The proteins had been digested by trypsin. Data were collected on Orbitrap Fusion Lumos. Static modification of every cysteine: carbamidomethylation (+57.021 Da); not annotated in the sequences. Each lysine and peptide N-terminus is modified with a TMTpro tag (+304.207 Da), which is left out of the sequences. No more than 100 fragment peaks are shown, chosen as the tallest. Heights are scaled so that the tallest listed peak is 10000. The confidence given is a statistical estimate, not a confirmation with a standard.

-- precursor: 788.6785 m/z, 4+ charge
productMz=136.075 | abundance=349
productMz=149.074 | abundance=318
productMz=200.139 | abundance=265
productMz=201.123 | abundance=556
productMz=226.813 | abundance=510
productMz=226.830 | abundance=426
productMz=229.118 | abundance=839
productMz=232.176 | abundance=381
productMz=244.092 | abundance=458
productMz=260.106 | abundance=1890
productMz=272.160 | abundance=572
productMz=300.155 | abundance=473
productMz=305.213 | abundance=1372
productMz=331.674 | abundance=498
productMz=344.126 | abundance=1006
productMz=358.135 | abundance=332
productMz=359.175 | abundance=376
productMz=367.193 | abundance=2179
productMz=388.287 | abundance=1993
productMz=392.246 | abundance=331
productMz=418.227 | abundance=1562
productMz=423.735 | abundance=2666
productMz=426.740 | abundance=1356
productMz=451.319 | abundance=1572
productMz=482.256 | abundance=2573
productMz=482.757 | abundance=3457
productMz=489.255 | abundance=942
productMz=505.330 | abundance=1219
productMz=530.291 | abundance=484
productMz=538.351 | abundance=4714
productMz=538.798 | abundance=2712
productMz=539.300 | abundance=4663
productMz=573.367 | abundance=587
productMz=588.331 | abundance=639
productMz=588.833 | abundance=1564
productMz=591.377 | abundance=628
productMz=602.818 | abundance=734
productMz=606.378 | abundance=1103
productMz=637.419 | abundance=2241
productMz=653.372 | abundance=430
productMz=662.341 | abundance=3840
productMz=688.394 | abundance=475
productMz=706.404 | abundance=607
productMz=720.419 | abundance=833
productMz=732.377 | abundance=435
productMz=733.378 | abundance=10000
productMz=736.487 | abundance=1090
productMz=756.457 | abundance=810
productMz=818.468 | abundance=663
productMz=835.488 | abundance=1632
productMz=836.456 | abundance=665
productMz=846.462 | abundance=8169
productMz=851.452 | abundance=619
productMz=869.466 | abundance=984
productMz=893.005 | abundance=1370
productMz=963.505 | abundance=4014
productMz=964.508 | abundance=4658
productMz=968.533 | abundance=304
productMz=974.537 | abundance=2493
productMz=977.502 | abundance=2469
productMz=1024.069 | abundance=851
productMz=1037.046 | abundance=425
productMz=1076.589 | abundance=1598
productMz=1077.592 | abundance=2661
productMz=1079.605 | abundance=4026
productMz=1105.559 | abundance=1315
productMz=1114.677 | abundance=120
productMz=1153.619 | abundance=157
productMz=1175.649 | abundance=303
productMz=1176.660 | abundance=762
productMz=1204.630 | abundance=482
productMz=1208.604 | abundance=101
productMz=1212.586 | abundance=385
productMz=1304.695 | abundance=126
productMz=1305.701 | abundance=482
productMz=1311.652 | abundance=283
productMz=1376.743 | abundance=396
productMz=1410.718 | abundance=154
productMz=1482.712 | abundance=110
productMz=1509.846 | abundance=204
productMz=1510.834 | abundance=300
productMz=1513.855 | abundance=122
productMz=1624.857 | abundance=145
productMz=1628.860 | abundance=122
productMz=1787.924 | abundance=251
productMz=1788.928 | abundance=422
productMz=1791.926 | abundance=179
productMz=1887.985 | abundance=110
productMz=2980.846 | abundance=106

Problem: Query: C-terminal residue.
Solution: Lysine, i.e. K.

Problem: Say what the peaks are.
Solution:
y1 +K: 451.319
y2 +S: 538.351
y3 +V: 637.419
y4 +V: 736.487
y7 +PMD: 1079.605
y8²⁺ +K: 756.457
y10²⁺ +GT: 835.488
y11²⁺ +D: 893.005
y12²⁺ +Y: 974.537
y13²⁺ +V: 1024.069
y15²⁺ +MQ: 1153.619
b4: 662.341
b5 +A: 733.378
b6 +I: 846.462
b7 +M: 977.502
b8 +Q: 1105.559
b9 +V: 1204.630
b11 +YD: 1482.712
b14²⁺ +GTK: 1037.046
b17²⁺ +PMD: 1208.604
b3-NH3: 530.291
a6: 818.468
int(AGD): 244.092
int(MQ): 260.106
int(DAI): 300.155
int(PMD): 344.126
int(MQV): 359.175
int(GTK-H2O): 573.367
int(GTK): 591.377
int(DGTK): 706.404
imm. Y: 136.075
whole tag: 305.213

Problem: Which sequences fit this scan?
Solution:
- NAGDAIMQVYDGTKPMDVVSK [0.99]

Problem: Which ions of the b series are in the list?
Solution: b4, b5, b6, b7, b8, b9, b11, b14 and b17.